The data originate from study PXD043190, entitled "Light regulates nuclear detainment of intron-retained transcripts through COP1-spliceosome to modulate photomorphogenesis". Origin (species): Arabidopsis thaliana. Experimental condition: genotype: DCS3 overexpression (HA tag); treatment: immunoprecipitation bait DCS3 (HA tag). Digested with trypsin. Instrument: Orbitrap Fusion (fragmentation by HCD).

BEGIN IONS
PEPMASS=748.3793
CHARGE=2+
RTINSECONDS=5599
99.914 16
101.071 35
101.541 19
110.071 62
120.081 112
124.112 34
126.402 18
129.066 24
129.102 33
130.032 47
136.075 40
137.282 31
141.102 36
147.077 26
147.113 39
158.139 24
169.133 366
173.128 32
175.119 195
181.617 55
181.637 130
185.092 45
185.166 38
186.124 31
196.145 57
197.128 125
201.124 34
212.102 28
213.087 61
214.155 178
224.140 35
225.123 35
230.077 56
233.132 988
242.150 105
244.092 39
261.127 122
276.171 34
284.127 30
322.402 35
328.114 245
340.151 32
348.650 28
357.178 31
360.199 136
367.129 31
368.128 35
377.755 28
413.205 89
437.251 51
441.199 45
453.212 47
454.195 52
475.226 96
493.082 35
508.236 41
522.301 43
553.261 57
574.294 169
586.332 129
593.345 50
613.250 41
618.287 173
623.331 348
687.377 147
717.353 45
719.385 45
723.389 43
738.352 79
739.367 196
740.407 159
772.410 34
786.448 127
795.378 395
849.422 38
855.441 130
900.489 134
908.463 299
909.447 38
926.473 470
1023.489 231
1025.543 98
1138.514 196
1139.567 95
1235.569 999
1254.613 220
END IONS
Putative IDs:
1. QIDNVADFAFVTR, 0.99
Modifications: none
Formula: C67H102N18O21
Monoisotopic mass: 1494.7467 Da
Precursor mass error: -1.8 ppm
Intensity explained: 29%
Cleavages seen: 10 of 12
Neutral mass: 1494.744 Da
Interpreted peaks:
101.071 → a1
120.081 → immonium F
175.119 → y1
214.155 → a2
224.140 → b2-H2O
225.123 → b2-NH3
242.150 → b2
276.171 → y2
340.151 → b3-NH3
357.178 → b3
453.212 → b4-H2O
454.195 → b4-NH3
522.301 → y4
553.261 → b5-NH3
593.345 → y5
723.389 → y6-NH3
738.352 → b7-H2O
739.367 → precursor-H2O++
740.407 → y6
855.441 → y7
908.463 → y8-H2O
909.447 → y8-NH3
926.473 → y8
1025.543 → y9
1254.613 → y11